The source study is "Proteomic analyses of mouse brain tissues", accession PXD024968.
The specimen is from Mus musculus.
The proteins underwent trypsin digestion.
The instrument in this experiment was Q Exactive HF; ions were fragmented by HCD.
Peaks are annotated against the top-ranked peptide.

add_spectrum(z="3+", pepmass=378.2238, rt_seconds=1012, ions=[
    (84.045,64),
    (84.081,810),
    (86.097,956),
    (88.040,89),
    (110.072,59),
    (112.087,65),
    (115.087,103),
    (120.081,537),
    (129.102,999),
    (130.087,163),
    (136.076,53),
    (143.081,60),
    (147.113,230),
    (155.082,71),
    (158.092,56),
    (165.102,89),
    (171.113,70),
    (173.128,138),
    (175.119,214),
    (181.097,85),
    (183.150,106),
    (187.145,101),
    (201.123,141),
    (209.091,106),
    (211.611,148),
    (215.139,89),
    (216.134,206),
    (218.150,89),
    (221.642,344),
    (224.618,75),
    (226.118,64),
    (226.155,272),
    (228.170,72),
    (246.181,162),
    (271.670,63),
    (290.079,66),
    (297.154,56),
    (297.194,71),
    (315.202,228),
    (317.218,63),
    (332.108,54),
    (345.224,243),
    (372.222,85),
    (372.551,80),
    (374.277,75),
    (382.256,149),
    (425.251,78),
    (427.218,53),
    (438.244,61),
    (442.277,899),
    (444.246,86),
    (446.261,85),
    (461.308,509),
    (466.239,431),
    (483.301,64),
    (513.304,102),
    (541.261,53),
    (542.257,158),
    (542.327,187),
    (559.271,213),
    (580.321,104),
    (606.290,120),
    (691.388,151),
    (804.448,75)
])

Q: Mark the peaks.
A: imm(K-NH3) (84.081) | imm(L/I) (86.097) | imm(D) (88.040) | y(1)-H2O (129.102) | y(1)-NH3 (130.087) | y(1) (147.113) | b(2) (228.170) | y(2) (246.181) | SKV-H2O internal (297.194) | SKV internal (315.202) | TDD internal (332.108) | prec-H2O+++ (372.222) | prec-NH3+++ (372.551) | y(3) (374.277) | b(4)-NH3 (427.218) | b(4) (444.246) | y(4) (461.308) | b(5)-H2O (541.261) | b(5) (559.271) | y(7) (804.448)

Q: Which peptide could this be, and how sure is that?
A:
- KVTDDISKVK: near certain

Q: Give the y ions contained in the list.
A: y1, y2, y3, y4 and y7.

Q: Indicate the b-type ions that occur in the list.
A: b2, b4 and b5.

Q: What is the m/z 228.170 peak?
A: The ion observed at m/z 228.170 is b(2). It represents the first 2 residues (KV), charge 1+.

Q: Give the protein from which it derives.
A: Nebulin (Neb, A0A571BF58), residues 6015 to 6024.